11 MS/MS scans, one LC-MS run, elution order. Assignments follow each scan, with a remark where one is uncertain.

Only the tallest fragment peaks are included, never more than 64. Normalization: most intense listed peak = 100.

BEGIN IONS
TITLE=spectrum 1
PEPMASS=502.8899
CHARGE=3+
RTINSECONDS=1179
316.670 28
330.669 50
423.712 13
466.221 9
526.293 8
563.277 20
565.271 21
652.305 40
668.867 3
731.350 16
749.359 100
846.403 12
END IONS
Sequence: HKMS[Phospho]PPPSGFGER 0.90
PTMs: phosphorylation on S4
Explained intensity: 88%
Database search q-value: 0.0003
Protein's organism: Homo sapiens
Identified fragments:
330.669  b6-H3PO4^2
423.712  y8^2
466.221  b4-H3PO4
563.277  b5-H3PO4
565.271  y5
652.305  y6
731.350  y7-H2O
749.359  y7
846.403  y8

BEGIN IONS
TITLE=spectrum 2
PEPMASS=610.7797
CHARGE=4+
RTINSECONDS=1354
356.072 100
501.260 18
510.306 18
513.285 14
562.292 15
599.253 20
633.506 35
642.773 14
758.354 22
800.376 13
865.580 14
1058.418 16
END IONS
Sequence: VKAQT[Phospho]PPGPSLSGSKS[Phospho]PC[Carbamidomethyl]PQEK 0.40 / VKAQT[Phospho]PPGPSLSGS[Phospho]KSPC[Carbamidomethyl]PQEK 0.10
The fragments leave the site open.
Identified fragments (first sequence):
501.260  y4
510.306  b5-H3PO4
599.253  y10^2
642.773  y11^2
758.354  y6

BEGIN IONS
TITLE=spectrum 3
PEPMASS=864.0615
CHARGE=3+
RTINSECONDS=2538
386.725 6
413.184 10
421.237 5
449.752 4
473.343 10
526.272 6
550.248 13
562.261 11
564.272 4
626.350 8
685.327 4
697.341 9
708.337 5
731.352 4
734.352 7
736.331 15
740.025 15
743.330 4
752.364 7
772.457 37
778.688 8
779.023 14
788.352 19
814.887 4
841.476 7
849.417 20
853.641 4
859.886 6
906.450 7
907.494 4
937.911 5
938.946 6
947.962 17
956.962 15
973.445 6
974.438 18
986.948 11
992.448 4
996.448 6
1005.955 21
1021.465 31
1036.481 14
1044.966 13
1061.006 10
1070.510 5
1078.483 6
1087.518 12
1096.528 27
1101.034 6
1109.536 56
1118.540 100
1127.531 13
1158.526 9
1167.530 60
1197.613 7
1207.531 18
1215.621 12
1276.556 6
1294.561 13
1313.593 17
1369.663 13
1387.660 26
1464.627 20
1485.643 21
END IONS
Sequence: QQPPEPEWIGDGESTS[Phospho]PSDKVVK 0.85
PTMs: phosphorylation on S16
Explained intensity: 63%
Protein's organism: Homo sapiens
Identified fragments:
386.725  y7^2
413.184  internal PEW
421.237  y8-H3PO4^2
473.343  y4
550.248  internal PPEPE
562.261  b5-H2O
564.272  y10^2
626.350  internal PSDKVV
736.331  internal PPEPEW
743.330  y14^2
752.364  internal PEPEWI
772.457  y7
778.688  y21^3
779.023  y21^3+i
788.352  b7-H2O
841.476  y8-H3PO4
956.962  y18-H3PO4^2
974.438  b8-H2O
992.448  b8
1005.955  y18^2
1087.518  b9-H2O
1109.536  y10-H2O
1118.540  y21-H3PO4^2
1127.531  y10
1158.526  y21-H2O^2
1167.530  y21^2
1215.621  y12-H3PO4
1313.593  y12
1387.660  y14-H3PO4
1485.643  y14

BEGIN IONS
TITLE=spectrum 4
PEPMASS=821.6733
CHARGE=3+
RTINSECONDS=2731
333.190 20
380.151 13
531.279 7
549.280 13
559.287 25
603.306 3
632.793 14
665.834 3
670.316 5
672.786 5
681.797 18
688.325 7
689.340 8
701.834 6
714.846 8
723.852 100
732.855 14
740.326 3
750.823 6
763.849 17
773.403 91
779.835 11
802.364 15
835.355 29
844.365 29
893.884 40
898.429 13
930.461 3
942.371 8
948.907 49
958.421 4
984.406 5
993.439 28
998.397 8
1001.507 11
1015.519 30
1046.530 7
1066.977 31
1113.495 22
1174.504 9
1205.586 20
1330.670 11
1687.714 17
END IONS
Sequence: TMFAQVES[Phospho]DDEEAKNEPEWK 0.99
PTMs: phosphorylation on S8
Explained intensity: 32%
Protein's organism: Homo sapiens
Identified fragments:
333.190  y2
559.287  y4
670.316  y5-H2O
688.325  y5
779.835  y13-H3PO4^2
802.364  y6
844.365  y14-H3PO4^2
893.884  y15-H3PO4^2
930.461  y7
993.439  y17-H3PO4^2
998.397  y16-NH3^2
1001.507  y8
1066.977  y18-H3PO4^2
1687.714  y14-H3PO4

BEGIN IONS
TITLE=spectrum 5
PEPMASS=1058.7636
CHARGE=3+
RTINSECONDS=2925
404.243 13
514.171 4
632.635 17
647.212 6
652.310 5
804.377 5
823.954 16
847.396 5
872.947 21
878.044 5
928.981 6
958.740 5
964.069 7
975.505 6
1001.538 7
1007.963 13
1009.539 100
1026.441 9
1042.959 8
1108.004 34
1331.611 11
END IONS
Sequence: ADEESDSQMS[Phospho]PSHSSTDDHSNWFIIGSK 0.55
Identified fragments:
404.243  y4
514.171  b5-H2O
647.212  b6
847.396  y15^2
1007.963  y18^2
1108.004  y20-H3PO4^2

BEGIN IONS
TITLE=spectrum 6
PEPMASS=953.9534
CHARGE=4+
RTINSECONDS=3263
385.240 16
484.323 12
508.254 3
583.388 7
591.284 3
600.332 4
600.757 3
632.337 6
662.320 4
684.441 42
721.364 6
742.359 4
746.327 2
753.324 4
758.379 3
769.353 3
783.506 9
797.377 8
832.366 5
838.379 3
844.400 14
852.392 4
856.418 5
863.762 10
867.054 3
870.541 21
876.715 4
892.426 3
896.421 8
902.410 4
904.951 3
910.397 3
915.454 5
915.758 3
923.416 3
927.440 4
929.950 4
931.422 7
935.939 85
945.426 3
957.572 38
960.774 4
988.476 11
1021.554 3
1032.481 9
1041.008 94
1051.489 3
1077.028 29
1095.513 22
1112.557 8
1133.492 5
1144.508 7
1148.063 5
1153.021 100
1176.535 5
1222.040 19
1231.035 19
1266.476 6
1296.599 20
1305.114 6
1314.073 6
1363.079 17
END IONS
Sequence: NTAAEEHVAQGDATLEHSTNLDSS[Phospho]PSLSSVTVVPLR 0.70 / NTAAEEHVAQGDATLEHSTNLDSSPS[Phospho]LSSVTVVPLR 0.10 / NTAAEEHVAQGDATLEHSTNLDS[Phospho]SPSLSSVTVVPLR 0.10
The fragments leave the site open.
Protein's organism: Homo sapiens
Identified fragments (first sequence):
484.323  y4
583.388  y5
684.441  y6
746.327  b15-NH3^2
753.324  b7
783.506  y7
852.392  b8
870.541  y8
923.416  b9
931.422  b18^2
957.572  y9
1051.489  b10
1095.513  b21^2
1144.508  b22-NH3^2
1153.021  b22^2
1231.035  b24-H3PO4^2
1363.079  b26-H2O^2

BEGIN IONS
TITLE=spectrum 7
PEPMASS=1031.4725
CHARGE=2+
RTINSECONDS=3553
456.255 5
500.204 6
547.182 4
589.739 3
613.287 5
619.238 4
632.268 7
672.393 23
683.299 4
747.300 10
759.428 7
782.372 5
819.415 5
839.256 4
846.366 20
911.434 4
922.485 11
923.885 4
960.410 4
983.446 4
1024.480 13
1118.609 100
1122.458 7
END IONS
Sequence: SLSM[Oxidation]DS[Phospho]QVPVYSPSIDLK 0.45 / S[Phospho]LSM[Oxidation]DSQVPVYSPSIDLK 0.25 / SLS[Phospho]M[Oxidation]DSQVPVYSPSIDLK 0.20
The fragments leave the site open.
Protein's organism: Homo sapiens
Identified fragments (first sequence):
619.238  b6-H3PO4
672.393  y6
747.300  b7-H3PO4
759.428  y7
846.366  b8-H3PO4
922.485  y8
1118.609  y10
1122.458  b10-H2O

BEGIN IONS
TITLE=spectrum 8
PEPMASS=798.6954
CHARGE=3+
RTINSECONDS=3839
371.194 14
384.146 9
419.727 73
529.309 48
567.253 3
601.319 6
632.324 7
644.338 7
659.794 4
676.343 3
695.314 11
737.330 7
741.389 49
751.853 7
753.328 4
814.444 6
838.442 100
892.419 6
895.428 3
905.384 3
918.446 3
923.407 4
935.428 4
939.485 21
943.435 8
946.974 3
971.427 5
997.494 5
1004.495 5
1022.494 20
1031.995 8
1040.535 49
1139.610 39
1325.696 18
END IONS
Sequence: S[Phospho]FSTGSDLGHWVTTPPDIPGSR 0.40 / SFS[Phospho]TGSDLGHWVTTPPDIPGSR 0.20 / SFSTGS[Phospho]DLGHWVTTPPDIPGSR 0.15 / SFST[Phospho]GSDLGHWVTTPPDIPGSR 0.10
The fragments leave the site open.
Protein's organism: Homo sapiens
Identified fragments (first sequence):
371.194  y7^2
419.727  y8^2
529.309  y5
644.338  y6
741.389  y7
838.442  y8
939.485  y9
971.427  b10-H3PO4
1031.995  y20-NH3^2
1040.535  y10
1139.610  y11
1325.696  y12

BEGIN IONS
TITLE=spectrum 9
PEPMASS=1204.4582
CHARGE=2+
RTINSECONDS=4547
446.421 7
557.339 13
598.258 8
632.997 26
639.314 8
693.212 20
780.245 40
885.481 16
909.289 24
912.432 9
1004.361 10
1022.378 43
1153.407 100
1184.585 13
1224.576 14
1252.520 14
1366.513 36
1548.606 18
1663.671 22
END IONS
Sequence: GWS[Phospho]TSENSLNVMLESHMDC[Carbamidomethyl]M 0.25 / GWSTS[Phospho]ENSLNVMLESHMDC[Carbamidomethyl]M 0.25 / GWSTSENS[Phospho]LNVMLESHMDC[Carbamidomethyl]M 0.20 / GWST[Phospho]SENSLNVMLESHMDC[Carbamidomethyl]M 0.15
The fragments leave the site open.
Protein's organism: Homo sapiens
Identified fragments (first sequence):
693.212  y5
780.245  y6
909.289  y7
1004.361  y8-H2O
1022.378  y8
1153.407  y9
1366.513  y11
1548.606  y13-H2O
1663.671  y14-NH3

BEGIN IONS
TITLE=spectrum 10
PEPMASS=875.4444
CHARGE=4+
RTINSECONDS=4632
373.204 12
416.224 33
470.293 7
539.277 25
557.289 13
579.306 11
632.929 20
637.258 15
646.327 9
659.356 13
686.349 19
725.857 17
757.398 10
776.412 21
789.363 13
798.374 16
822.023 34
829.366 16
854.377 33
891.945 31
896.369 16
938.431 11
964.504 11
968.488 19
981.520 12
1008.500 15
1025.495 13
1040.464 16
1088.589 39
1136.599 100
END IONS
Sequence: KILDPNTGEPAPVLSSPPPADVSTFLAFPS[Phospho]PEK 0.60
Identified fragments:
373.204  y3
470.293  b4
539.277  y5-H3PO4
637.258  y5
686.349  y6-H3PO4
757.398  y7-H3PO4
968.488  b9
1136.599  b11

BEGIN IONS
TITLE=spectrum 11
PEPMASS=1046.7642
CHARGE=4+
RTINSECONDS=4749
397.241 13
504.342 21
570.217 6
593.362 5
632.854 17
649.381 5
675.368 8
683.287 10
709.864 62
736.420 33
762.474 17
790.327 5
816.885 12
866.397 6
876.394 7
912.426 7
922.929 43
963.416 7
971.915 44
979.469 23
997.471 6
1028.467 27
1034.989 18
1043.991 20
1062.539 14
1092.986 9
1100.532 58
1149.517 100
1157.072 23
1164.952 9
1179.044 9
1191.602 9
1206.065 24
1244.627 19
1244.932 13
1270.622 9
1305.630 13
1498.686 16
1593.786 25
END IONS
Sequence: LLEPPVLTLDPNDENLILEIPDEKEEATSNS[Phospho]PSKESK 0.70 / LLEPPVLTLDPNDENLILEIPDEKEEATS[Phospho]NSPSKESK 0.10 / LLEPPVLTLDPNDENLILEIPDEKEEAT[Phospho]SNSPSKESK 0.05
The fragments leave the site open.
Protein's organism: Homo sapiens
Identified fragments (first sequence):
570.217  internal PNDEN
675.368  y6
762.474  b7
816.885  y15-H3PO4^2
922.929  y17-H3PO4^2
963.416  y17-NH3^2
971.915  y17^2
979.469  y18-H3PO4^2
1028.467  y18^2
1043.991  y19-H3PO4^2
1092.986  y19^2
1100.532  y20-H3PO4^2
1149.517  y20^2
1157.072  y21-H3PO4^2
1206.065  y21^2
1498.686  y26^2

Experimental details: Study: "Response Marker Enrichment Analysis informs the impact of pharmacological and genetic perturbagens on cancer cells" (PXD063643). This sample is of Homo sapiens origin. Enzyme: trypsin. Instrument of acquisition: Q Exactive.